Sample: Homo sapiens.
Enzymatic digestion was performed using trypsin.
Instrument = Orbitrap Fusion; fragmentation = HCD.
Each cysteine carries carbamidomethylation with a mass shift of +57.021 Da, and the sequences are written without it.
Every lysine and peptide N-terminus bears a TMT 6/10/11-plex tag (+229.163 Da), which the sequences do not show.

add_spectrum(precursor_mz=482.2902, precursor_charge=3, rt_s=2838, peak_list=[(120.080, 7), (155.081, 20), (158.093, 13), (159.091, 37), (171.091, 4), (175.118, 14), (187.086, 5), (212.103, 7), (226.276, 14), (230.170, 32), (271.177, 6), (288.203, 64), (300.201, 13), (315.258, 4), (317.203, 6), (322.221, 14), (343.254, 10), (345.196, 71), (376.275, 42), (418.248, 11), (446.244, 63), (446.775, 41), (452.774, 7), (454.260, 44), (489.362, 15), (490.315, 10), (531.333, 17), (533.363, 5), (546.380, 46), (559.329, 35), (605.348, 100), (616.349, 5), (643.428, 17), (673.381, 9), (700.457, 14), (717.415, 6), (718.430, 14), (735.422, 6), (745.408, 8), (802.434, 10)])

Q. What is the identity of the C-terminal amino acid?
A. K, that is, lysine.

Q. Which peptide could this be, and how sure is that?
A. SEIWGPGLK, very high, 99%

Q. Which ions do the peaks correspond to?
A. {"159.091": "immonium W", "212.103": "internal GPG", "230.170": "intact tag", "317.203": "b1", "322.221": "y4²⁺", "376.275": "y1", "418.248": "a2", "446.244": "b2", "489.362": "y2", "531.333": "a3", "546.380": "y3", "559.329": "b3", "643.428": "y4", "700.457": "y5", "717.415": "a4", "745.408": "b4", "802.434": "b5"}

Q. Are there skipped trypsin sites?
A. Zero missed sites.